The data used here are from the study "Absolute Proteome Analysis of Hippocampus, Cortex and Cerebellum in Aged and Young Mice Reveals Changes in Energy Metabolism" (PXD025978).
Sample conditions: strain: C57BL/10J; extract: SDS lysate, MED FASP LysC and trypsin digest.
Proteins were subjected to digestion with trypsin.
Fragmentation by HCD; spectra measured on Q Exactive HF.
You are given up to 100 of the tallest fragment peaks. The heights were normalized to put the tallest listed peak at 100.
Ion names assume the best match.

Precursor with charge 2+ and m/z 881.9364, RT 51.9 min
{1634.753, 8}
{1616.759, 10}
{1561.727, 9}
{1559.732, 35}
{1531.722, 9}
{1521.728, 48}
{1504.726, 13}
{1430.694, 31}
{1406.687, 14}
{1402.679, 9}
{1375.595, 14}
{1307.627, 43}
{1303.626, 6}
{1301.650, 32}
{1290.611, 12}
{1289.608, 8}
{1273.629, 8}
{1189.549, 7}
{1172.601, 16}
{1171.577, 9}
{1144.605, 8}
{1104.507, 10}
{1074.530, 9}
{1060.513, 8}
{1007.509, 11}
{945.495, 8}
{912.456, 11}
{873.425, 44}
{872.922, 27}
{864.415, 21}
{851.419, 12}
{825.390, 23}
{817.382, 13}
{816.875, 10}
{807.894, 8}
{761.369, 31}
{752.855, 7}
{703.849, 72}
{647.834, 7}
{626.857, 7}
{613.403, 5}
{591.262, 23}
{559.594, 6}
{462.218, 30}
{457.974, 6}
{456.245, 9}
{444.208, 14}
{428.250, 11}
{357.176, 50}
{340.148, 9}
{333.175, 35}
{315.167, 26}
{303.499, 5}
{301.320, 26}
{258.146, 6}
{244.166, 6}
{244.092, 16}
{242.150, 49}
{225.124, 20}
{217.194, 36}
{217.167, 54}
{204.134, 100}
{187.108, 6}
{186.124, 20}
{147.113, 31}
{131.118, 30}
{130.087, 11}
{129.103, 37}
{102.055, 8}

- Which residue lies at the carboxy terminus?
  Lysine (K)

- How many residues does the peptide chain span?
  The peptide has 15 residues.

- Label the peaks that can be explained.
  - immonium E, 102.06
- y1-H2O, 129.10
- y1-NH3, 130.09
- y1, 147.11
- y2-H2O, 186.12
- y2-NH3, 187.11
- y2, 204.13
- b2-NH3, 225.12
- b2, 242.15
- int(QD), 244.09
- y3-H2O, 315.17
- y3, 333.18
- b3-NH3, 340.15
- b3, 357.18
- a4, 428.25
- y4-H2O, 444.21
- b4, 456.25
- y4, 462.22
- y5, 591.26
- y12++, 703.85
- y13-NH3++, 752.86
- y13++, 761.37
- y14-NH3++, 816.88
- y14-NH3++ 13C, 817.38
- y14++, 825.39
- y7, 851.42
- precursor-H2O++, 872.92
- precursor-NH3++, 873.43
- b8, 912.46
- y8, 1007.51
- a10, 1144.61
- b10, 1172.60
- y11-H2O, 1289.61
- y11-NH3, 1290.61
- b11, 1301.65
- y11, 1307.63
- y12, 1406.69
- b12, 1430.69
- y13, 1521.73
- b13, 1559.73
- b14, 1616.76

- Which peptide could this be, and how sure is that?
  #1 LQDVGNERFLEEEGK (prob. 99%)

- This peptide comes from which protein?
  Threonine synthase-like 1 (Thnsl1, Q8BH55), residues 103 to 117.

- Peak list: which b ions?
  b2, b3, b4, b8, b10, b11, b12, b13 and b14.

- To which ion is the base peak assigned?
  Ion: y2. m/z: 204.134. Corresponds to the last 2 residues (GK), charge 1+.

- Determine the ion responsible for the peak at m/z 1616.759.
  Peak m/z 1616.759 -> b14: the first 14 residues (LQDVGNERFLEEEG), charge 1+.